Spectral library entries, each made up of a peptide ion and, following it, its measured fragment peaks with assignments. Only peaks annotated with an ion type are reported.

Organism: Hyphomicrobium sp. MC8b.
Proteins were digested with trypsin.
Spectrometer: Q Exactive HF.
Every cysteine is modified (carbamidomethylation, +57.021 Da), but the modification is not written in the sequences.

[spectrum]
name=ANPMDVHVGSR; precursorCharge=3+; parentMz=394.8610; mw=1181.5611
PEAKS
87.0559,6 "immonium N"
104.0533,14 "immonium M"
110.0715,83 "immonium H"
112.0874,18 "immonium R-NH3"
158.0923,30 "a2"
169.0608,64 "b2-NH3"
175.1189,77 "y1"
186.0874,39 "b2"
201.1053,39 "int(PM-CO)"
209.1397,23 "int(VH-CO)"
219.0797,7 "int(MD-CO)"
229.0985,6 "int(PM)"
237.1351,38 "int(VH)"
247.0752,17 "int(MD)"
278.1529,61 "y5++"
319.1725,75 "y3"
327.6878,14 "y6++"
333.1683,6 "y9+++"
336.2027,5 "int(VHV)"
344.1268,56 "int(PMD)"
352.1615,19 "int(DVH)"
385.1998,6 "y7++"
401.2166,17 "y4-NH3"
418.2404,100 "y4"
443.1949,6 "int(PMDV)"
450.7202,7 "y8++"
451.2249,7 "y8++ iso1"
483.2047,6 "int(MDVH)"
538.2737,7 "y5-NH3"
555.3013,56 "y5"
654.3695,40 "y6"
769.3931,46 "y7"
900.4266,27 "y8"
Chance of being right: 99%

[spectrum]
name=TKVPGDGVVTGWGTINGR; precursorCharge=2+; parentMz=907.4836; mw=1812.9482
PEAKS
155.0814,2 "int(PG)"
159.0908,10 "immonium W"
175.1192,8 "y1"
212.1400,8 "b2-H2O"
230.1497,54 "b2"
232.1400,3 "y2"
256.1653,29 "int(GVV)"
270.1072,24 "int(PGD)"
311.2072,20 "b3-H2O"
327.1292,22 "int(PGDG)"
329.1525,2 "y3-NH3"
329.2183,57 "b3"
346.1820,8 "y3"
426.1985,25 "int(PGDGV)"
459.2621,3 "y4"
497.2710,11 "b11-H2O++"
525.2682,14 "int(PGDGVV)"
560.3194,2 "y5"
598.3164,2 "b6"
617.3370,20 "y6"
734.3695,2 "y15-H2O++"
743.3754,17 "y15++"
792.9079,2 "y16++"
803.4090,13 "y7"
860.4390,38 "y8"
943.4686,3 "y9-H2O"
961.4857,61 "y9"
1060.5513,56 "y10"
1159.6156,3 "y11"
1199.6179,2 "y12-NH3"
1216.6436,46 "y12"
1331.6597,9 "y13"
1388.7000,18 "y14"
1467.7413,3 "y15-H2O"
1468.7266,9 "y15-NH3"
1485.7469,100 "y15"
1584.8005,3 "y16"
Chance of being right: 99%